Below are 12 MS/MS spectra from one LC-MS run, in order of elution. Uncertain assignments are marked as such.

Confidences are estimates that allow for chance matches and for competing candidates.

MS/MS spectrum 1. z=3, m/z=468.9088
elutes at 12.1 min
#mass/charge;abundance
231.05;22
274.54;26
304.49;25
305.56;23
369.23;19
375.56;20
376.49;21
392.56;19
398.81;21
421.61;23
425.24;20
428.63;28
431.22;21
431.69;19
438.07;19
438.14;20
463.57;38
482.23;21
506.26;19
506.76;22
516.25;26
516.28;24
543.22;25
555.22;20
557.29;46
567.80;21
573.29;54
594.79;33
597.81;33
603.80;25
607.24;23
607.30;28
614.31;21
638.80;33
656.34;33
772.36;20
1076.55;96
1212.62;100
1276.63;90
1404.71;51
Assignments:
- 425.24: b4-NH3
- 482.23: y10^2
- 516.28: y6
- 573.29: y7
- 594.79: y12-NH3^2
- 638.80: y13^2
- 656.34: y8-CH4SO
- 1076.55: y11
- 1212.62: y13-CH4SO
- 1276.63: y13
- 1404.71: parent
Candidate peptides:
1) KAELKDM(ox)GPSGAGK | probable
Mods: oxidation on M7 | Mass error: -2.3 ppm | Source protein: Large ribosomal subunit assembly factor BipA (bipA, A0A0H3C6J8) | Measured neutral mass: 1403.705 Da | Stretches of unproven order: A2-E3, K5-M7, P9-K14

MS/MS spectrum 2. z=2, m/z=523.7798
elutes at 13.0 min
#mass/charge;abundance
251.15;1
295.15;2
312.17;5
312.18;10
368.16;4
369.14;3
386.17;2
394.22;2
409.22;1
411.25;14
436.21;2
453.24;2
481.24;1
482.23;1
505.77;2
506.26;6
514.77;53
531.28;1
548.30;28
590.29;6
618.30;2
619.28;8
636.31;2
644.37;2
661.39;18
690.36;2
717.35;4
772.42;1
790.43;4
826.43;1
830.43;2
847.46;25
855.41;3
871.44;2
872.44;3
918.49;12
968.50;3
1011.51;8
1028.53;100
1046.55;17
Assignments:
- 251.15: int. LH
- 295.15: y2-NH3
- 312.18: y2
- 368.16: b4-H2O
- 369.14: b4-NH3
- 386.17: b4
- 394.22: y3-NH3
- 411.25: y3
- 481.24: b5-H2O
- 482.23: b5-NH3
- 514.77: parent-H2O^2
- 531.28: y4-NH3
- 548.30: y4
- 618.30: b6-H2O
- 619.28: b6-NH3
- 636.31: b6
- 644.37: y5-NH3
- 661.39: y5
- 772.42: y6-H2O
- 790.43: y6
- 830.43: y7-NH3
- 847.46: y7
- 855.41: b8-NH3
- 872.44: b8
- 918.49: y8
- 1046.55: parent
Candidate peptides:
1) QAGELHVHR | confident
Mods: none | Mass error: +3.2 ppm | Source protein: Alanine--tRNA ligase (alaS, Q9A5C1) | Measured neutral mass: 1045.545 Da | Stretches of unproven order: none

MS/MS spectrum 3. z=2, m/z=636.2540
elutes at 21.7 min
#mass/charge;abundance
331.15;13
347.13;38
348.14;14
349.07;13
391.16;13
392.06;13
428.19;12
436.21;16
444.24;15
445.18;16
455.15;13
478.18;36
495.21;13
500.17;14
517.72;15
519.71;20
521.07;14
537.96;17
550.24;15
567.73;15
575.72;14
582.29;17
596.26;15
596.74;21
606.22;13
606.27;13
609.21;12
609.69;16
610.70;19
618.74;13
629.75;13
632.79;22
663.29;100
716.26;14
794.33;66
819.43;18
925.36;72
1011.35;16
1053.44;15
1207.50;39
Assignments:
- 331.15: int. AQM
- 347.13: b3
- 478.18: b4
- 606.27: y6
- 609.21: b5
- 663.29: y7
- 794.33: y8
- 925.36: y9
- 1053.44: y10
Candidate peptides:
1) M(ox)AQMMGGGDMAR | probable
Mods: oxidation on M1 | Mass error: +0.6 ppm | Source protein: Signal recognition particle protein (srp, A0A0H3CCF4) | Measured neutral mass: 1270.493 Da | Stretches of unproven order: M1-A2, G7-R12

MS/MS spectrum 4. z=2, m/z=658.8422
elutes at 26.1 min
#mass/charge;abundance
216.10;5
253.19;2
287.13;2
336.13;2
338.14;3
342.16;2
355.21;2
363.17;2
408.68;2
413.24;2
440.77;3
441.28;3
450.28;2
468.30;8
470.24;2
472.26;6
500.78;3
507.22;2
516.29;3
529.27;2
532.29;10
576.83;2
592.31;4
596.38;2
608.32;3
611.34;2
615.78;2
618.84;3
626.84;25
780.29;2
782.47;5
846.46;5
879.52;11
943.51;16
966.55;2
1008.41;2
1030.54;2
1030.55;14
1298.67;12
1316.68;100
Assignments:
- 216.10: b3
- 472.26: y7^2
- 532.29: y4
- 596.38: y5-CH4SO
- 608.32: y11^2
- 626.84: parent-CH4SO^2
- 782.47: y6-CH4SO
- 846.46: y6
- 879.52: y7-CH4SO
- 943.51: y7
- 966.55: y8-CH4SO
- 1030.55: y8
- 1316.68: parent
Candidate peptides:
1) TGGASPWKPM(ox)LR | confident
Mods: oxidation on M10 | Mass error: -0.6 ppm | Source protein: Nodulin-21 / CCC1-related protein (CCNA_00754, A0A0H3C5H0) | Measured neutral mass: 1315.670 Da | Stretches of unproven order: W7-K8, P9-R12

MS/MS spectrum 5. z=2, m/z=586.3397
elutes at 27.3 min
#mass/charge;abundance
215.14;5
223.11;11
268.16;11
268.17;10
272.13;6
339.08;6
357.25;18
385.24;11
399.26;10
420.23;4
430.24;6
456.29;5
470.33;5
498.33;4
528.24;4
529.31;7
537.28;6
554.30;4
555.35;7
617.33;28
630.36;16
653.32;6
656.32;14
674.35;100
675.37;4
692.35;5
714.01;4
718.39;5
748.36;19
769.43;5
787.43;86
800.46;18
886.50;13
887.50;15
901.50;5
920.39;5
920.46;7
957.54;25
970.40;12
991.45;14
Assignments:
- 215.14: b2
- 268.16: b3-H2O
- 357.25: a4
- 385.24: b4
- 470.33: a5
- 498.33: b5
- 555.35: b6
- 617.33: y6
- 674.35: y7
- 769.43: y8-H2O
- 787.43: y8
- 886.50: y9
- 957.54: y10
Candidate peptides:
1) LTAVLGPTNTGK | probable
Mods: none | Mass error: +3.4 ppm | Source protein: ATP-dependent DNA helicase (CCNA_00694, A0A0H3C6D8) | Measured neutral mass: 1170.665 Da | Stretches of unproven order: L1-T2, P7-K12

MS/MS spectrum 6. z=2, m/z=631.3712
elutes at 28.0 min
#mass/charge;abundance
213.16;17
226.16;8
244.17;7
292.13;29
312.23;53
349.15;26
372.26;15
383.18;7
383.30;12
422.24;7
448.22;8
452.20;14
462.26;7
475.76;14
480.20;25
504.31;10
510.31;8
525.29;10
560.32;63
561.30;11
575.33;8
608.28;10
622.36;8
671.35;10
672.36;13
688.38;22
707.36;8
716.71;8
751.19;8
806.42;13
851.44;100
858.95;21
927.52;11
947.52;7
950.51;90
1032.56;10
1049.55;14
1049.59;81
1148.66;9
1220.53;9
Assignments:
- 213.16: b2
- 244.17: y2
- 292.13: int. YQ
- 312.23: b3
- 349.15: int. YQG
- 372.26: y3
- 448.22: int. VYQG
- 475.76: y8^2
- 525.29: y9^2
- 560.32: y5
- 622.36: parent-H2O^2
- 671.35: y6-NH3
- 688.38: y6
- 851.44: y7
- 950.51: y8
- 1032.56: y9-NH3
- 1049.59: y9
- 1148.66: y10
Candidate peptides:
1) LVVVYQGMKPK | confident
Mods: none | Mass error: +1.1 ppm | Source protein: Magnesium transporter MgtE intracellular domain-containing protein (CCNA_02138, A0A0H3C9Y2) | Measured neutral mass: 1260.728 Da | Stretches of unproven order: G7-M8, P10-K11

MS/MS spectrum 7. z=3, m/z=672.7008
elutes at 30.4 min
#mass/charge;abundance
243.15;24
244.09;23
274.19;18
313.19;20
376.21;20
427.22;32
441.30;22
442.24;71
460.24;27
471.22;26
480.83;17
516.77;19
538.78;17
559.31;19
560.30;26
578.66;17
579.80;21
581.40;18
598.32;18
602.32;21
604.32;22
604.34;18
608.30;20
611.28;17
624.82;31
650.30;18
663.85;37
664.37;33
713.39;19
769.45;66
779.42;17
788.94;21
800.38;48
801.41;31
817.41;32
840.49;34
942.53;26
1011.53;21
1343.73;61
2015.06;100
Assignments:
- 442.24: b4
- 460.24: y4
- 559.31: y5
- 579.80: b11-H2O^2
- 663.85: b13-H2O^2
- 769.45: y7
- 779.42: y15-NH3^2
- 800.38: b8
- 840.49: y8
Candidate peptides:
1) RVADPSSSKFTAPLVDTPK | probable
Mods: none | Mass error: +5.9 ppm | Source protein: TonB-dependent receptor (CCNA_00028, A0A0H3C5S7) | Measured neutral mass: 2015.081 Da | Stretches of unproven order: R1-D4, P5-S8, K9-T11, P13-L14, D16-K19

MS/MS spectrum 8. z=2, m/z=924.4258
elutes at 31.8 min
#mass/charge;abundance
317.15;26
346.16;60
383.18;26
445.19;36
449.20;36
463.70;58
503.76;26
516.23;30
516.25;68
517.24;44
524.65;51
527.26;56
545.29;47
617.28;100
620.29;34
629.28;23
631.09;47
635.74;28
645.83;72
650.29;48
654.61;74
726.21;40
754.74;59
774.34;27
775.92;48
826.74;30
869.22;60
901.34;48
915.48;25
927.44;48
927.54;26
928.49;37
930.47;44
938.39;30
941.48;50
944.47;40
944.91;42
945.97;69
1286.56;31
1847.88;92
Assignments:
- 516.25: y4
- 617.28: y5
- 774.34: b7-H2O
- 941.48: y9
- 1286.56: y12
Candidate peptides:
1) M(ox)TLTVDDDGPGLTPDER | probable
Mods: oxidation on M1 | Mass error: +6.3 ppm | Source protein: histidine kinase (CCNA_02853, A0A0H3CAV5) | Measured neutral mass: 1846.837 Da | Stretches of unproven order: M1-V5, G9-L12, P14-R17

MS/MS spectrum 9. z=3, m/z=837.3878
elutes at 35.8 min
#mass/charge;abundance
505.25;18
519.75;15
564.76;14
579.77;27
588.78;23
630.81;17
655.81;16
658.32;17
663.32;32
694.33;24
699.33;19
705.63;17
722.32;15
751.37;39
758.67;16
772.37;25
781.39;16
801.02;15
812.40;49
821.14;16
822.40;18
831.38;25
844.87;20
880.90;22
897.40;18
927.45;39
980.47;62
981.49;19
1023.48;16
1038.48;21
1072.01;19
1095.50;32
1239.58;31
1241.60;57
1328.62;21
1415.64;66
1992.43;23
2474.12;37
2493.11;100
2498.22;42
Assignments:
- 519.75: y9^2
- 655.81: b12-H2O^2
- 699.33: b13-H2O^2
- 751.37: y6
- 822.40: y7
- 831.38: parent-H2O^3
- 844.87: b16^2
- 980.47: b9
- 1038.48: y9
- 1095.50: y10
- 1241.60: b11
- 1328.62: b12
- 1415.64: b13
Candidate peptides:
1) MGGHLTHVFFNSSGSEANDTVFR | probable
Mods: none | Mass error: -1.1 ppm | Source protein: Acetyl ornithine aminotransferase (CCNA_03233, A0A0H3CBV1) | Measured neutral mass: 2509.142 Da | Stretches of unproven order: M1-F9, F10-N11, S15-E16, N18-R23

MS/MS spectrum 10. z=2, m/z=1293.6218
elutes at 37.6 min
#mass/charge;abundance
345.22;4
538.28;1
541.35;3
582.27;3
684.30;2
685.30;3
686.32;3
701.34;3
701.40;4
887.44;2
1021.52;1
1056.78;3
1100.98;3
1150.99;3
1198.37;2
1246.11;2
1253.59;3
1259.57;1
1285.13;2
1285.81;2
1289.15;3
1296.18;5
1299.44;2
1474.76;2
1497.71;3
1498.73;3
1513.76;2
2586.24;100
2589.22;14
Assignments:
- 345.22: y3
- 541.35: y5
- 582.27: b5-H2O
- 684.30: b6-NH3
- 701.34: b6
- 1285.13: parent-NH3^2
- 2586.24: parent
Candidate peptides:
1) QPVM(ox)QTPC(cam)TGPGWTAGSLC(cam)PVVAR | possible
Measured neutral mass: 2585.229 Da

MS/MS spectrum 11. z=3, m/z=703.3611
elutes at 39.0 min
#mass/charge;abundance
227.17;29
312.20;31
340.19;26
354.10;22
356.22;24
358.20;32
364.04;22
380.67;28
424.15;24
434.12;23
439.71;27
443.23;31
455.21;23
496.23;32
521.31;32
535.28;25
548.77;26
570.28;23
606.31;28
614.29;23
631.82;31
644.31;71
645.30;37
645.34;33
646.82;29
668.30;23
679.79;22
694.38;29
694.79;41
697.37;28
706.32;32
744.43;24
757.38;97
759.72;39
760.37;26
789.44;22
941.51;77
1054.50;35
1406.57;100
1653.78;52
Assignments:
- 227.17: b2
- 356.22: b3
- 548.77: b9^2
- 644.31: y6
- 697.37: parent-H2O^3
- 757.38: y7
- 941.51: y9
- 1653.78: y15
Candidate peptides:
1) LLEVHM(ox)DELAALLSSEHGK | probable
Mods: oxidation on M6 | Mass error: -0.2 ppm | Source protein: methylmalonate-semialdehyde dehydrogenase (CoA acylating) (iolA, A0A0H3C960) | Measured neutral mass: 2107.061 Da | Stretches of unproven order: H5-L9, A11-L12, S14-K19

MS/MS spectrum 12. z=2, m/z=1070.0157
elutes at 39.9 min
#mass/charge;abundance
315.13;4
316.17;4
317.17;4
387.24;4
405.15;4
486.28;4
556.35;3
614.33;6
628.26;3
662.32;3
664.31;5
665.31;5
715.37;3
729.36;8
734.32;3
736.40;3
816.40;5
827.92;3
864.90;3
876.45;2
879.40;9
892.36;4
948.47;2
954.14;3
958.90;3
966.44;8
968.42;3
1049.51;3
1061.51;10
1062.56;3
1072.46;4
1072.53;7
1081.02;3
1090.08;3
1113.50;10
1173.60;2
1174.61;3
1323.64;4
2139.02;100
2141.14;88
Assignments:
- 316.17: b3
- 486.28: b5
- 614.33: b6
- 662.32: y12^2
- 664.31: y5
- 729.36: b7
- 816.40: b8
- 879.40: y8
- 966.44: y9
- 1049.51: y10-CH4SO
- 1061.51: parent-NH3^2
- 1113.50: y10
- 1173.60: b11
- 1174.61: b11 13C
- 1323.64: y12
- 2139.02: parent
Candidate peptides:
1) MALVAQDSPLFSGSAM(ox)DNIR | probable
Mods: oxidation on M16 | Mass error: +1.5 ppm | Source protein: Multidrug/protein/lipid ABC transporter family, ATP-binding and permease protein (CCNA_03383, A0A0H3CD50) | Measured neutral mass: 2138.017 Da | Stretches of unproven order: M1-L3, V4-A5, P9-L10, G13-A15, M16-R20

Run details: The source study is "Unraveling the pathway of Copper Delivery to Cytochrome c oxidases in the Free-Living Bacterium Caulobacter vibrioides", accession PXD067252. The sample analysed here came from Caulobacter vibrioides NA1000. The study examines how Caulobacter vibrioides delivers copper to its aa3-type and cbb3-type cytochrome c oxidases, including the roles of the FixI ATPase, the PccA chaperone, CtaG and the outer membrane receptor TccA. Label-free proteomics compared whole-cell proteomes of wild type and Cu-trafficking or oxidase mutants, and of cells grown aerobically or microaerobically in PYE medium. Conditions of this sample: strain: NA1000; material: whole cells. Digested with trypsin. Spectrometer: timsTOF Pro.